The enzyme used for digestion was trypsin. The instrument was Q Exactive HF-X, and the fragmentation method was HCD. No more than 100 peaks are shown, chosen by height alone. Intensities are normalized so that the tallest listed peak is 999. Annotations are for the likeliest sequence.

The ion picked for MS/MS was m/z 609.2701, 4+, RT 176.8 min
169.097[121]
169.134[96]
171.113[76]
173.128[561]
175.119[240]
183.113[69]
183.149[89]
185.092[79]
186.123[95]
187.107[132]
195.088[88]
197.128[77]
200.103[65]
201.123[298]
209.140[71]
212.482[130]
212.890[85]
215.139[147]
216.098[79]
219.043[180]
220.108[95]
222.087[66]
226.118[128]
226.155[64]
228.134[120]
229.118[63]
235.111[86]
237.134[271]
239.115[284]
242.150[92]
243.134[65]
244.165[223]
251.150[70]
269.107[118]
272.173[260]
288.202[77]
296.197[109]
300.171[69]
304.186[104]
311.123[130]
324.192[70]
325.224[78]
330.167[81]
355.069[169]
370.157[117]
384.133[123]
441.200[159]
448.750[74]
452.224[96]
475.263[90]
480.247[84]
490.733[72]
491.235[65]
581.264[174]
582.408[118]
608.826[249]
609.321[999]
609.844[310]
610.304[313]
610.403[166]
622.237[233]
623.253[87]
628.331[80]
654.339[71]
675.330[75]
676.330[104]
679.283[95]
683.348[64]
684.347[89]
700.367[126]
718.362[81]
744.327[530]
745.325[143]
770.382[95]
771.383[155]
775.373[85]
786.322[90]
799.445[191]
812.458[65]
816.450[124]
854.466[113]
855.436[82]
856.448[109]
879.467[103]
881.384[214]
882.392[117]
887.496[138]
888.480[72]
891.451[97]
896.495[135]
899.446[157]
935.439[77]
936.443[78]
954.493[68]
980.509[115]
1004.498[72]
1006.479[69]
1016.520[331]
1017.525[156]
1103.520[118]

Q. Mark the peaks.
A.
y1	175.12
b2	239.12
b3	370.16
y6^2	441.20
y3	452.22
y7^2	490.73
y7^2 isotope	491.24
y4	581.26
b5	622.24
y10^2	679.28
y5	744.33
y5 isotope	745.33
y12^2	786.32
y6	881.38
y6 isotope	882.39

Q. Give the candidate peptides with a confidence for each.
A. THMHDLKDVTC[Carboxymethyl]DVHYENYR - near certain

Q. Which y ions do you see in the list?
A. y1, y3, y4, y5, y6, y7, y10 and y12.

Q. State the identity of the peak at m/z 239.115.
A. The signal at m/z 239.115 corresponds to b2, namely the first 2 residues (TH), charge 1+.

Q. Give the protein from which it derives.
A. Septin-5 (Septin5, Q9Z2Q6, Mus musculus), residues 290 to 308 (shared; other genes: 3).